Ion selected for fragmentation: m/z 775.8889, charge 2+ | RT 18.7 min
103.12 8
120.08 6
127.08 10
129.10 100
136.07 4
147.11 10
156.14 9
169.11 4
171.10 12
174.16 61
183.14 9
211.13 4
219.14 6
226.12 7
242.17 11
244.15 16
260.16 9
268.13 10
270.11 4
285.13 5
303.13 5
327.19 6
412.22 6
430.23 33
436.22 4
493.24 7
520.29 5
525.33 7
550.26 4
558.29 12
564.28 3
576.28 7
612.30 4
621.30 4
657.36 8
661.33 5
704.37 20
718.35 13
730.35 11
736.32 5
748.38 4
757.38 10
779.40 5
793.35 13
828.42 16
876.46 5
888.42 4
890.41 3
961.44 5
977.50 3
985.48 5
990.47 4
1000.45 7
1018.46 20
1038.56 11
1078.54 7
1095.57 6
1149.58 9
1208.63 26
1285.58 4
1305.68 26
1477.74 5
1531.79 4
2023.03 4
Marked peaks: 129.10 (y1-H2O); 136.07 (Y immonium); 147.11 (y1); 303.13 (b3); 525.33 (y5); 977.50 (y9); 1078.54 (y10); 1149.58 (y11)
Peptide matches:
- STNVATDSSYPAIPK 70%
- something else 30%
Precursor neutral mass: 1549.763 Da

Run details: Proteolysis: trypsin.